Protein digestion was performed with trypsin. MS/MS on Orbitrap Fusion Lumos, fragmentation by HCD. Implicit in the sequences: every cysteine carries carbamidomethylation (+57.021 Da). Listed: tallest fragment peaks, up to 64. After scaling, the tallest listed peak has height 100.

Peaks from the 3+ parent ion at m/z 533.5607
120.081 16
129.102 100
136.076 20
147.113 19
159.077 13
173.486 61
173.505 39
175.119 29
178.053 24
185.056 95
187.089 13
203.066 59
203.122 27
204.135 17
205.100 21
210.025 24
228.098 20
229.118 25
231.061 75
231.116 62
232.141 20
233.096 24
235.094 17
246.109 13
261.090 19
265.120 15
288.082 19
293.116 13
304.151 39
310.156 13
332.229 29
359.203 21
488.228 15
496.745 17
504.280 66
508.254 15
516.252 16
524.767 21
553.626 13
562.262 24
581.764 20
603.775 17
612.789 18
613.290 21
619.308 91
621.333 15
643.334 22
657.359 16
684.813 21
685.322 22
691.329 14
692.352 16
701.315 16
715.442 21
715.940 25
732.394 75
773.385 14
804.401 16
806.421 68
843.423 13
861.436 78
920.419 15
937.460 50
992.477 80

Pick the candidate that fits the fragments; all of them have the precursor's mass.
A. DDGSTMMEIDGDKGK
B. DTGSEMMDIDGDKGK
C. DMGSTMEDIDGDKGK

A

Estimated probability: 99%
Identified fragments:
mz,ion
129.102,y_1-18
147.113,y_1
203.066,a_2
204.135,y_2
228.098,internal-GST-18
231.061,b_2
246.109,internal-GST
288.082,b_3
310.156,y_6^2+
332.229,y_3
488.228,y_9-17^2+
496.745,y_9^2+
504.280,y_5
562.262,y_10^2+
603.775,y_11-18^2+
612.789,y_11^2+
613.290,y_11^2+ 13C
619.308,y_6
684.813,y_13^2+
732.394,y_7
843.423,y_8-18
861.436,y_8
992.477,y_9